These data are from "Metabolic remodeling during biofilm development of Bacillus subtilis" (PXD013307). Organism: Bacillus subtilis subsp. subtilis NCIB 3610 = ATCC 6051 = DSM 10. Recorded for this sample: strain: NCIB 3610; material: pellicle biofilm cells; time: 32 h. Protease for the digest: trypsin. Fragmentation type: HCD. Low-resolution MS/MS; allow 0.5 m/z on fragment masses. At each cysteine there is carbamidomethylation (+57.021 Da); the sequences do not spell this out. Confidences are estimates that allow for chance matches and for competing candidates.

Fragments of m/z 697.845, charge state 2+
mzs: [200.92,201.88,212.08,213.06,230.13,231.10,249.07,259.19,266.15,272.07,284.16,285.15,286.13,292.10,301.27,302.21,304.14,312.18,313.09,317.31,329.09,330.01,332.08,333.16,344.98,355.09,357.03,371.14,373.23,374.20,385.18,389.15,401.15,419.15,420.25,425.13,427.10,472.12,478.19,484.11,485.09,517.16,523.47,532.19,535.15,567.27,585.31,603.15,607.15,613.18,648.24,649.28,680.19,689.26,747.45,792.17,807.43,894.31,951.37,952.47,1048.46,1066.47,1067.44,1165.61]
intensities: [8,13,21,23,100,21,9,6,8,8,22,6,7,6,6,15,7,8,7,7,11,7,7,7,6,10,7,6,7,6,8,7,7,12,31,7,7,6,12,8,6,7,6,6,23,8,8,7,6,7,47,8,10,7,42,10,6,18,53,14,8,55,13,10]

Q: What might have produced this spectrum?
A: DNVDGFVIDSSVK
Conf.: 99%

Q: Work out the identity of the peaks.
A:
b2 230.13
y10 1066.47
y9 951.37
y6 or b6 648.24
y7 747.45
y4 420.25
y5 535.15
b2-NH3 213.06
b2-H2O 212.08
y8 894.31
y9 isotope 952.47
a2 201.88
y10 isotope 1067.44
b3 329.09
y11 1165.61
b5-NH3 484.11
y10-H2O 1048.46
b3-NH3 312.18
y3 333.16
y5-H2O 517.16
b4-NH3 427.10
a3 301.27